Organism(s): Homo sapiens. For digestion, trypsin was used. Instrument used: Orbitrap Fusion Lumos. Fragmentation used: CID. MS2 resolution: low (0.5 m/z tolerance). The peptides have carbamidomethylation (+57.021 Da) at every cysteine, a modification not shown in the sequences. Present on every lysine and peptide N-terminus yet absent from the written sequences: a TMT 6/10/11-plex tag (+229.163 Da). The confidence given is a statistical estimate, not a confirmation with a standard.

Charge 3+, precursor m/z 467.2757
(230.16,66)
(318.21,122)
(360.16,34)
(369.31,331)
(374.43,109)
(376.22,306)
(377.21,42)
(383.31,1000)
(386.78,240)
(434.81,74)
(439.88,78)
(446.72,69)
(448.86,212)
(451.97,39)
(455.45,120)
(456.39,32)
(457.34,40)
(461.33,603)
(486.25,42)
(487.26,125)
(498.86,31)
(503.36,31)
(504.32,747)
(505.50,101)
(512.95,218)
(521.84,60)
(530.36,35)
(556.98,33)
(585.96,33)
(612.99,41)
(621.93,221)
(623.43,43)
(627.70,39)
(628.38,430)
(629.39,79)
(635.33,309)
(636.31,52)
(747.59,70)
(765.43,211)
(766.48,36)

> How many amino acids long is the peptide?
The peptide is 8 residues long.

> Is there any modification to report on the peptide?
No, there is none to report.

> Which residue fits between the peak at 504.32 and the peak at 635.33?
Between the peaks lies a gap of 131.01, matching methionine (M), for which the residue mass is 131.04.

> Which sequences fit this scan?
LLGDHMQK
Match confidence: high

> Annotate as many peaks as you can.
318.21 -> y3(2+) | 374.43 -> b5-H2O(2+) | 376.22 -> y1 | 377.21 -> y1 isotope | 383.31 -> b5(2+) | 386.78 -> y4(2+) | 448.86 -> b6(2+) | 461.33 -> precursor-H2O(3+) | 486.25 -> y2-H2O | 487.26 -> y2-NH3 | 504.32 -> y2 | 505.50 -> y2 isotope | 512.95 -> b7(2+) | 628.38 -> b4 | 629.39 -> b4 isotope | 635.33 -> y3 | 636.31 -> y3 isotope | 765.43 -> b5 | 766.48 -> b5 isotope

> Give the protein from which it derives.
Lactoperoxidase (LPO, P22079), residues 433 to 440.

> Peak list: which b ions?
b4, b5, b6 and b7.

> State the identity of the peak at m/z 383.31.
You are looking at b5(2+) at m/z 383.31, which corresponds to the first 5 residues (LLGDH), charge 2+.

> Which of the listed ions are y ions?
y1, y2, y3 and y4.